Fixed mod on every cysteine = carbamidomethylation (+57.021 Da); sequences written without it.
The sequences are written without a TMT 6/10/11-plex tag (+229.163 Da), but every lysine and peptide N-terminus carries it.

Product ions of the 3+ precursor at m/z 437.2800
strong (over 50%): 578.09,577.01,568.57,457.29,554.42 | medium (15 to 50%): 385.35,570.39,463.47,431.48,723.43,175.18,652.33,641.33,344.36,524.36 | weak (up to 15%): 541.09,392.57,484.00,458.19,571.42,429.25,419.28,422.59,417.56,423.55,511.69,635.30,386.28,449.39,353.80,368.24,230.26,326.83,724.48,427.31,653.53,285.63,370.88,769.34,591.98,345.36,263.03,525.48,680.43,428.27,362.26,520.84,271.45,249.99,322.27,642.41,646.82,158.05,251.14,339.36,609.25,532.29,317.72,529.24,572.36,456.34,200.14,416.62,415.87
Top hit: NLLAQRPLR (0.99)
Mods: only the fixed ones
Elemental formula: C55[13C]4H105N18[15N]O14
Matched intensity: 52%
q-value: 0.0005
Source protein: ornithine decarboxylase (PAPYR_3205, A0ABQ8UN30)
Location: 31-39
Neutral mass: 1308.818 Da
Identified fragments:
- y1, 175.18
- b1, 344.36
- y6^2, 370.88
- y3 or b5^2, 385.35
- y7^2, 427.31
- a2, 429.25
- parent-H2O^3, 431.48
- b2, 457.29
- b2 iso1, 458.19
- b6^2, 463.47
- y8^2, 484.00
- y4-NH3, 524.36
- y4-NH3 iso1, 525.48
- b8^2, 568.57
- b3, 570.39
- b3 iso1, 571.42
- b4, 641.33
- b4 iso1, 642.41
- y5-NH3, 652.33
- y6-NH3, 723.43
- y6-NH3 iso1, 724.48
- b5, 769.34

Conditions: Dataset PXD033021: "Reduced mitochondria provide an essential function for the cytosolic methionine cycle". Sample source (organism): Paratrimastix pyriformis. Recorded for this sample: material: cells; tmt channels: differential centrifugation subcellular fractions (LOPIT). Proteolysis: trypsin. Spectra were acquired by CID fragmentation; the instrument was Orbitrap Fusion. Fragment m/z values are accurate only to about 0.5.